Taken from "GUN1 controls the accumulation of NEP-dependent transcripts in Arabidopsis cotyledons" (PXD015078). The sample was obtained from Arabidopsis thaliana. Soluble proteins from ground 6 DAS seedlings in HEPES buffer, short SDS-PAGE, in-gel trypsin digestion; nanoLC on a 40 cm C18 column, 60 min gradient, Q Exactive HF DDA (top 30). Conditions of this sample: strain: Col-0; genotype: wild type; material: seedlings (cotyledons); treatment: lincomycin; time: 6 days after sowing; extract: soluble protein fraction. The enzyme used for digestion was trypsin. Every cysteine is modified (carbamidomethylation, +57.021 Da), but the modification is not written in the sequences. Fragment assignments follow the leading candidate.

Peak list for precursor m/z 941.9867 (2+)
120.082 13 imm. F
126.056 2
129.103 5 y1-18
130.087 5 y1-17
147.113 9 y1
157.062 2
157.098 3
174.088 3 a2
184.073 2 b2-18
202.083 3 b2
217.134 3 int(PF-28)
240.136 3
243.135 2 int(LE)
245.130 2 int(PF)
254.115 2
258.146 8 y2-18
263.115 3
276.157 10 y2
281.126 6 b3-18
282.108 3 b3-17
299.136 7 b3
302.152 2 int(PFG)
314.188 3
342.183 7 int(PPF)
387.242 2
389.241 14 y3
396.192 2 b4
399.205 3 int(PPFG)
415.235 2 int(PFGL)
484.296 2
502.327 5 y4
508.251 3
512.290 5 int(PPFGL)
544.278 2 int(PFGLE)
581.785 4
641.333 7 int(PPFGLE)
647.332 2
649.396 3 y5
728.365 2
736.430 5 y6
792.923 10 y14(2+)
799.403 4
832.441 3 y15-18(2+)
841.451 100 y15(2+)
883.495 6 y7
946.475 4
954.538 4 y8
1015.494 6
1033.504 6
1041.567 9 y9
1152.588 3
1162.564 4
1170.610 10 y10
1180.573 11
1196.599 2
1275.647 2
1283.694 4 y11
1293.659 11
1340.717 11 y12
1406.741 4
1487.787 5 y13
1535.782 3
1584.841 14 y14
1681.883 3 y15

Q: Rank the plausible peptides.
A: NSPPFGLESAFSFILEK
Assignment confidence: 99%

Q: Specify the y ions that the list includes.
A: y1, y2, y3, y4, y5, y6, y7, y8, y9, y10, y11, y12, y13, y14 and y15.

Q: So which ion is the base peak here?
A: The ion at m/z 841.451 is y15(2+), corresponding to the last 15 residues (PPFGLESAFSFILEK), charge 2+.

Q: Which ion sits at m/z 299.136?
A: m/z 299.136 is due to b3, that is, the first 3 residues (NSP), charge 1+.